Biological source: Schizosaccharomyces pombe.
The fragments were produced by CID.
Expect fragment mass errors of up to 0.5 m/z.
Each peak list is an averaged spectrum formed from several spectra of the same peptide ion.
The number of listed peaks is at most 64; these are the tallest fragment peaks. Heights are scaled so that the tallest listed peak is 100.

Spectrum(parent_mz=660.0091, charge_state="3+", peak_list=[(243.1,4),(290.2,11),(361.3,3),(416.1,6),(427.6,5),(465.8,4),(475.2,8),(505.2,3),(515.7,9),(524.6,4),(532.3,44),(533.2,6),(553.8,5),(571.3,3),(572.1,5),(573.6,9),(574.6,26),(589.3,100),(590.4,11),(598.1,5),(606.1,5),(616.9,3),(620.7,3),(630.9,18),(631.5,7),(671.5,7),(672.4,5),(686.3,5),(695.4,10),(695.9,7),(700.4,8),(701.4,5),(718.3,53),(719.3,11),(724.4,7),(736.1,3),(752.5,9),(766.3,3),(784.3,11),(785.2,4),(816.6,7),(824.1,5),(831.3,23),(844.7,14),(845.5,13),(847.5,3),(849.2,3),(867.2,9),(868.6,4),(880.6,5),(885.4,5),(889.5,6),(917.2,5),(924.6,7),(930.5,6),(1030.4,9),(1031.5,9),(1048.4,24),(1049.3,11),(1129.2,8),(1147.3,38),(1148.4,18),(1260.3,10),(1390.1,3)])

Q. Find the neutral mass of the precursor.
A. 1977.005 Da, where the mass equals 3 times (m/z − 1.00728).

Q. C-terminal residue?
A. R = arginine.

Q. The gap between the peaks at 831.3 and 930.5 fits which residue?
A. Observed 99.2, residue mass 99.1, matched to valine (V).

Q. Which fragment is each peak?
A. 290.2 [y2]; 416.1 [y8²⁺]; 465.8 [y9²⁺]; 475.2 [y4]; 515.7 [b9-H2O²⁺]; 524.6 [b9²⁺]; 532.3 [y5]; 533.2 [y5 13C]; 571.3 [y6-H2O]; 572.1 [y6-NH3]; 574.6 [b10²⁺]; 589.3 [y6]; 590.4 [y6 13C]; 630.9 [b11²⁺]; 686.3 [b12-H2O²⁺]; 695.4 [b12²⁺]; 718.3 [y7]; 719.3 [y7 13C]; 752.5 [b14²⁺]; 766.3 [b7-H2O]; 784.3 [b7]; 785.2 [b7 13C]; 831.3 [y8]; 844.7 [b16²⁺]; 885.4 [b8]; 889.5 [y16²⁺]; 930.5 [y9]; 1030.4 [b9-H2O]; 1048.4 [b9]; 1049.3 [b9 13C]; 1147.3 [b10]; 1148.4 [b10 13C]

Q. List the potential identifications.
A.
  ISLIDELTYVLEGGNADR: very high, 99%

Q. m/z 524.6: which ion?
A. The identity of the m/z 524.6 peak is b9²⁺: the first 9 residues (ISLIDELTY), charge 2+.

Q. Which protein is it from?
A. Uncharacterized protein C11D3.04c (SPAC11D3.04c, Q10083), residues 107 to 124.